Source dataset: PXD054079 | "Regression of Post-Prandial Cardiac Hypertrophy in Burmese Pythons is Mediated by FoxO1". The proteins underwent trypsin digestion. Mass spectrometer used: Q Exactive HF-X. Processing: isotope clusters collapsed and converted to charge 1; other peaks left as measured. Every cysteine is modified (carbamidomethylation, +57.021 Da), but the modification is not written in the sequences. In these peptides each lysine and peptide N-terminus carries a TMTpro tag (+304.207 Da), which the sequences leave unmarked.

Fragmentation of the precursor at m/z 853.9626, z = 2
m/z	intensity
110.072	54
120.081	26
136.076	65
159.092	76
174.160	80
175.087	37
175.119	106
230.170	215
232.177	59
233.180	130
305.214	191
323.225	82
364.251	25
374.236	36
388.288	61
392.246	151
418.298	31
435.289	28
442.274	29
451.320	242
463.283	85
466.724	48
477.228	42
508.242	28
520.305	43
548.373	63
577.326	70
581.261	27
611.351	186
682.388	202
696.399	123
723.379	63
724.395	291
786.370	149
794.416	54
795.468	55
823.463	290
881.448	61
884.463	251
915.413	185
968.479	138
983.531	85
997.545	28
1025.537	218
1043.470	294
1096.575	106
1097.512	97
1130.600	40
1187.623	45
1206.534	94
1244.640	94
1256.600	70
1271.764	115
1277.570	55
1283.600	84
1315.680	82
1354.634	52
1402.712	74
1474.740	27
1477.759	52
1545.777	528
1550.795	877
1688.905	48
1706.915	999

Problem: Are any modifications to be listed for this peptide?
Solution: Yes, as follows: oxidation on W7.

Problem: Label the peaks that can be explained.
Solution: [(451.320, "y1+ +K"), (611.351, "y2+ +C"), (682.388, "y3+ +A"), (884.463, "y4+ +W(ox)"), (983.531, "y5+ +V"), (1130.600, "y6+ +F"), (1187.623, "y7+ +G"), (1244.640, "y8+ +G"), (1315.680, "y9+ +A"), (392.246, "b1+ +S"), (463.283, "b2+ +A"), (520.305, "b3+ +G"), (577.326, "b4+ +G"), (724.395, "b5+ +F"), (823.463, "b6+ +V"), (1025.537, "b7+ +W(ox)"), (1096.575, "b8+ +A"), (1256.600, "b9+ +C"), (364.251, "a1+"), (435.289, "a2+"), (696.399, "a5+"), (795.468, "a6+"), (997.545, "a7+"), (1706.915, "prec+"), (120.081, "imm(F)"), (159.092, "imm(W)"), (305.214, "whole tag")]

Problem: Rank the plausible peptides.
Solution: {"SAGGFVW(ox)ACK": 0.90}

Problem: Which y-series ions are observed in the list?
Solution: y1, y2, y3, y4, y5, y6, y7, y8 and y9.

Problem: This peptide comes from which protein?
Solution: Isocitrate dehydrogenase [NADP] (IDH2, A0A9F2R1W4), residues 248 to 257.

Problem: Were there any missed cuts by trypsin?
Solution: No missed sites.

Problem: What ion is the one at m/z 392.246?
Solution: m/z 392.246 is b1+: the first residue (S), charge 1+.